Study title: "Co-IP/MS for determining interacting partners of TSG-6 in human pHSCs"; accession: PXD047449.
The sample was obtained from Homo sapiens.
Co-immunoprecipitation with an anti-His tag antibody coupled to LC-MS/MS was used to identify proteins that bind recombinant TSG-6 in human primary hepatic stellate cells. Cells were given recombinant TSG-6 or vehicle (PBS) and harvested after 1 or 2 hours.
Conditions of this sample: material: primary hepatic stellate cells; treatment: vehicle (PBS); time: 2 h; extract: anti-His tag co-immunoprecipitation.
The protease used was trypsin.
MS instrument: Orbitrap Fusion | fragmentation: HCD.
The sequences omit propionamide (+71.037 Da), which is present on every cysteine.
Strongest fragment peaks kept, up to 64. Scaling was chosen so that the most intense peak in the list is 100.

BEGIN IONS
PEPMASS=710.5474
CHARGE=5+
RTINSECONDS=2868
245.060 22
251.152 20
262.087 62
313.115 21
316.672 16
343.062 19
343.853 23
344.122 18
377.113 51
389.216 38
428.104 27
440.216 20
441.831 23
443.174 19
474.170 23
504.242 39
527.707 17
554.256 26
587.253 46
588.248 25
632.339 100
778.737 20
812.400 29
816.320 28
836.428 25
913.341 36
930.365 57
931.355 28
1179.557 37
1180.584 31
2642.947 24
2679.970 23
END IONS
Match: NM(+15.99)DPLNDNIATLLHQSSDKFVSELW(+31.99)KDVDR [outside chance]
Assignments:
632.339: y5+
262.087: b2+
930.365: b8+
377.113: b3+
587.253: b5+
504.242: y4+
389.216: y3+
1179.557: y9+
913.341: b8-NH3+
816.320: b7+
554.256: int. PLNDN
474.170: b4+
245.060: b2-NH3+
313.115: b3-CH4SO+
778.737: y19+++
440.216: int. DPLN
251.152: int. LH
344.122: int. NDN
316.672: y5++